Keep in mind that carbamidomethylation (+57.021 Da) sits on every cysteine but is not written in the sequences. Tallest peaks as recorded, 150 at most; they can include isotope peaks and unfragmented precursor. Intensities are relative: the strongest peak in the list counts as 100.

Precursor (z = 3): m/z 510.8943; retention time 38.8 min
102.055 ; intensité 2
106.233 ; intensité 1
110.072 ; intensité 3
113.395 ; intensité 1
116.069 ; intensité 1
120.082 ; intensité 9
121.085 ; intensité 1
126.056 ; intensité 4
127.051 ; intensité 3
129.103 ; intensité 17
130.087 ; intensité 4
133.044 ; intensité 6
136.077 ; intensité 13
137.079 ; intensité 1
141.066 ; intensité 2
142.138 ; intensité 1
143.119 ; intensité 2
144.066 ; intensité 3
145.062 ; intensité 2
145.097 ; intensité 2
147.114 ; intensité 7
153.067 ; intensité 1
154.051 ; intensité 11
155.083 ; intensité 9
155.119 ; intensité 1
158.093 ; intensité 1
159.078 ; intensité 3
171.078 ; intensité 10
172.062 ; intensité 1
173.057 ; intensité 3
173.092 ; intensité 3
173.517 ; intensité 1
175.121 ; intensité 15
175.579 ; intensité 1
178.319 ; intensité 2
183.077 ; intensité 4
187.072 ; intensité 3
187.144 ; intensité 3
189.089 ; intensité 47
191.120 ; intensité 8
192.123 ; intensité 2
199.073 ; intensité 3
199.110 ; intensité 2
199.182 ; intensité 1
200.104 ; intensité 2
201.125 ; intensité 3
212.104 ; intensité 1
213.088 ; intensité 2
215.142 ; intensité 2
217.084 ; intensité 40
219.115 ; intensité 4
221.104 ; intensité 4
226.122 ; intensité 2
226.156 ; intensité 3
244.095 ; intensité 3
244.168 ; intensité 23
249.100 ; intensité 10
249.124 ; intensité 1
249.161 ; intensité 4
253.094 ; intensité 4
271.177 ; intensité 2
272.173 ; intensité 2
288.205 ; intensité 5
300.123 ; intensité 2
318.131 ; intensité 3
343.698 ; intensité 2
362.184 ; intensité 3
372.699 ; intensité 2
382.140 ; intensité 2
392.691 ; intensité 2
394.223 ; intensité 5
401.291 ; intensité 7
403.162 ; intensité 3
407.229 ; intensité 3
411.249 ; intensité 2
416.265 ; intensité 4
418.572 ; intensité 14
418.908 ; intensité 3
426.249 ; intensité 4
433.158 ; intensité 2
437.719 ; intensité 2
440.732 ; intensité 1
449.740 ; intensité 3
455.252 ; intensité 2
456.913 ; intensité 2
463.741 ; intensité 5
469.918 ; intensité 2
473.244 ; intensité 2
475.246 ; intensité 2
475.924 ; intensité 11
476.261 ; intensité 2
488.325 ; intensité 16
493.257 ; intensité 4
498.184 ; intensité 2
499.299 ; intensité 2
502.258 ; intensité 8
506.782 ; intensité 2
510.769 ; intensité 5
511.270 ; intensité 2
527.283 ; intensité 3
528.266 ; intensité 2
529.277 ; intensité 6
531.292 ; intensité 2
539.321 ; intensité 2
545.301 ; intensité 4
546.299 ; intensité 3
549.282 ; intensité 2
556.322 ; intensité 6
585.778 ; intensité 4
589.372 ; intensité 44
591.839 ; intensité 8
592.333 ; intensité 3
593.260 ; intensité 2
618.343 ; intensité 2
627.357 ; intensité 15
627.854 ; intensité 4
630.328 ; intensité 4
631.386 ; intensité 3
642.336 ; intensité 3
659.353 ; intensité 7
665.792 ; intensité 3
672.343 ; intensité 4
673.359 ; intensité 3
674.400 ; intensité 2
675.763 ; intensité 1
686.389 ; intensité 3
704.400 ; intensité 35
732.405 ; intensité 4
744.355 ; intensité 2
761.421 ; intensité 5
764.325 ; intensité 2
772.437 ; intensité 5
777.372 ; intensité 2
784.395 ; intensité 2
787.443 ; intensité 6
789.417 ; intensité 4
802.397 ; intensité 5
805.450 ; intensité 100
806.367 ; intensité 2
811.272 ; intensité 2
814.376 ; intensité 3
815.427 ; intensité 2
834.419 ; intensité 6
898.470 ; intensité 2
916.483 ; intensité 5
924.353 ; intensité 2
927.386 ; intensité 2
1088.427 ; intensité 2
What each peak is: a1 = 102.06, imm(H) = 110.07, y1-H2O = 129.10, y1-NH3 = 130.09, imm(C(cam)) = 133.04, imm(Y) = 136.08, imm(Y) 13C = 137.08, y1 = 147.11, a2 = 173.09, b2-H2O = 183.08, y2-H2O = 226.16, y2 = 244.17, y3 = 407.23, y8^2 = 463.74, y9^2 = 528.27, y10^2 = 585.78, y11^2 = 665.79, y6 = 732.41, y7 = 789.42
Best hit: EACDQ[+0.9840]HGPDLYPK - probable, 90%
Chemical formula: C65H95N17O24S | Cleavages seen: 9 of 12 | From protein: Oxygen-dependent coproporphyrinogen-III oxidase, mitochondrial (CPOX, P36551) | Position in protein: 302-314 | Taxon: Homo sapiens | Measured neutral mass: 1529.661 Da

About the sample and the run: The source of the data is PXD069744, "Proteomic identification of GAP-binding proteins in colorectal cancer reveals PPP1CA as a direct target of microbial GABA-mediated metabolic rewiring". Sample origin: Homo sapiens. Sample conditions: strain: RKO; material: cell lysate; health: colorectal cancer; treatment: vehicle (DMSO). The protease here was trypsin. Acquired on Orbitrap Fusion Lumos with HCD.